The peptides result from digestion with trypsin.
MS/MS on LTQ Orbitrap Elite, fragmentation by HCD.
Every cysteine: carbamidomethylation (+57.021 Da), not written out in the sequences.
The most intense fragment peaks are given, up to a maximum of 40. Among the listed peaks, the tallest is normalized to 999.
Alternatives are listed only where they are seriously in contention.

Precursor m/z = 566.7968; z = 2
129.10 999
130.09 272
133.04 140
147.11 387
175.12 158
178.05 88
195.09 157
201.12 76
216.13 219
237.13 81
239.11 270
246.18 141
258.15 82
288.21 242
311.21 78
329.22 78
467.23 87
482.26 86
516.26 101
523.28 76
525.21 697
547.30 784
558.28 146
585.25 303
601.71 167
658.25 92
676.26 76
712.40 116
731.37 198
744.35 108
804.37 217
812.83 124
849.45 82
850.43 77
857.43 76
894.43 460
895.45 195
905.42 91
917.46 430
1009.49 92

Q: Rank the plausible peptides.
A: SKLNDADIEK
Probability correct: 0.99

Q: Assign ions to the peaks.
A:
m/z 129.10: y1-18
m/z 130.09: y1-17
m/z 147.11: y1
m/z 216.13: b2
m/z 258.15: y2-18
m/z 311.21: b3-18
m/z 329.22: b3
m/z 523.28: y9^2
m/z 558.28: b5
m/z 744.35: b7
m/z 804.37: y7
m/z 857.43: b8
m/z 917.46: y8

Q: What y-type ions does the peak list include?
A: y1, y7, y8 and y9.